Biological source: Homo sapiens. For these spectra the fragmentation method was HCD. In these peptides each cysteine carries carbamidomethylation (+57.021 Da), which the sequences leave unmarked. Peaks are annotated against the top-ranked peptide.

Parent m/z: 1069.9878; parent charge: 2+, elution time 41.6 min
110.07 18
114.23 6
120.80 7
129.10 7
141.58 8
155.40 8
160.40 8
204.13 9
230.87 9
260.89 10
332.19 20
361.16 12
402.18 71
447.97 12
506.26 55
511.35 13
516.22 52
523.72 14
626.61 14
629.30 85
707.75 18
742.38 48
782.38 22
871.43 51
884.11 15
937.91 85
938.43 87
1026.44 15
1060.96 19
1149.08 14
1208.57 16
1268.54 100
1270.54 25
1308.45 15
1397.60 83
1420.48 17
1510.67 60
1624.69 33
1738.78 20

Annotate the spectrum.
y2 = 204.13; y4 = 332.19; y6 = 506.26; y10 = 1026.44; y13 = 1268.54; y14 = 1397.60; y15 = 1510.67; b3 = 402.18; b4 = 516.22; b5 = 629.30; b6 = 742.38; b7 = 871.43; y1-H2O = 129.10; imm(H) = 110.07

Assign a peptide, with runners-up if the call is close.
- TYHNLLEGGQEDFESSGAGK (99%)

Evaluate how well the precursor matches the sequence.
m/z calculated: 1069.9849. Resulting error: +2.7 ppm.

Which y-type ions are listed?
y2, y4, y6, y10, y13, y14 and y15.